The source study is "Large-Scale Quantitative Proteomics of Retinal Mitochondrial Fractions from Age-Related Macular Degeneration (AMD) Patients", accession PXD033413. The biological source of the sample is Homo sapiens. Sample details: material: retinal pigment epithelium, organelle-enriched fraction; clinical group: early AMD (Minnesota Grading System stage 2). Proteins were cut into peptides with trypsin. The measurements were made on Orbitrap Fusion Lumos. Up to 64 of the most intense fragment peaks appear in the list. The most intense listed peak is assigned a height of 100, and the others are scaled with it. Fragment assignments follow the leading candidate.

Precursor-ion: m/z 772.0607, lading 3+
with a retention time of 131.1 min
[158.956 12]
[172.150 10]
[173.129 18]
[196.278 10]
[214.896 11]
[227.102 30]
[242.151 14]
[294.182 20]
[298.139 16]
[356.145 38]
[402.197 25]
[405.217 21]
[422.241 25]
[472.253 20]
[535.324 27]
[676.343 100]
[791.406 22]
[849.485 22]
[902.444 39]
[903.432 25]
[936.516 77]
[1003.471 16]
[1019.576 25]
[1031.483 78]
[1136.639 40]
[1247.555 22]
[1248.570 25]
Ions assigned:
m/z 294.182: y2 +FK
m/z 422.241: y3 +Q
m/z 535.324: y4 +I
m/z 849.485: y7 +SNI
m/z 936.516: y8 +S
m/z 1136.639: y10 +SI
m/z 472.253: b4
m/z 676.343: b6 +GF
m/z 902.444: b8 +PE
m/z 1031.483: b9 +E
m/z 405.217: y3-NH3
m/z 227.102: int. PE
m/z 242.151: int. IQ
m/z 356.145: int. PEE
m/z 402.197: int. ISSN
Call: SRLDGFPEEFSISSNIIQFK (99%)
Calculated monoisotopic mass: 2313.1641 Da | Precursor error: -1.7 ppm | Bond coverage: 10 of 19 | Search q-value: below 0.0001 | Organism: Homo sapiens | Precursor neutral mass: 2313.160 Da | Order taken from the database: S1-D4, G5-F6, P7-E8, S11-I12, S14-I16, F19-K20